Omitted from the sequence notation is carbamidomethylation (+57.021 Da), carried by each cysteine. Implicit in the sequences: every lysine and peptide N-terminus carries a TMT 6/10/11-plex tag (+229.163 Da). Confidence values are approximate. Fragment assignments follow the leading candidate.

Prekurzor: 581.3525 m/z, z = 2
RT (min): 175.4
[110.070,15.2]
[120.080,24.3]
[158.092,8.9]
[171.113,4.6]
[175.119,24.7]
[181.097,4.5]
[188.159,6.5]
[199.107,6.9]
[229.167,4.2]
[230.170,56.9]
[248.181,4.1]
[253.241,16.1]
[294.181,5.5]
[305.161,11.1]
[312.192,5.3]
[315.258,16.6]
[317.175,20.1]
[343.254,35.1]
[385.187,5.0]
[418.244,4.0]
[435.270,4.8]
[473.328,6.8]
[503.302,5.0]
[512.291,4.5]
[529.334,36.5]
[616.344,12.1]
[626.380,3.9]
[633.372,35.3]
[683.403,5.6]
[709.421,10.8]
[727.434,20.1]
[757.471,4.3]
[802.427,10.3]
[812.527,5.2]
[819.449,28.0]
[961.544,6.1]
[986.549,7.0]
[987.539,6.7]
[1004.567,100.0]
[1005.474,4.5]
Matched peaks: y1 +R at 175.119, y3 +FI at 435.270, y5 +PT at 633.372, y6 +W at 819.449, b1 +L at 343.254, b2 +W at 529.334, b3 +P at 626.380, b4 +T at 727.434, y1-NH3 at 158.092, y3-NH3 at 418.244, y5-NH3 at 616.344, y6-NH3 at 802.427, b4-H2O at 709.421, a1 at 315.258, internal-PT-CO at 171.113, internal-PT-H2O at 181.097, internal-PT at 199.107, internal-WPT at 385.187, immonium F at 120.080, tag ion at 230.170
Proposed peptides: {"LWPTFIR": "good, 95%"}
Modified residues: only the fixed ones; Chemical formula: C55[13C]4H89N12[15N]O11; Precursor mass error: -0.4 ppm; Matched intensity: 59%; Bonds covered: 5 of 6; From protein: DNA 3'-5' helicase (MGAL_10B088608, A0A8B6DWX1); Protein positions: 2-8; Taxon: Mytilus galloprovincialis; Measured neutral mass: 1160.690 Da; Order taken from the database: F5-I6

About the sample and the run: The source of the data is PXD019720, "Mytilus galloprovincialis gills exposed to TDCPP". Species of origin: Mytilus galloprovincialis. Sample details: run type: fraction series; material: gills; mixed conditions: control, solvent control (acetone) and TDCPP 10 µg/L at 7 and 28 days; extract: high pH reversed-phase peptide fraction; fraction: fraction 8. Protease: trypsin. Acquisition instrument: LTQ Orbitrap Elite.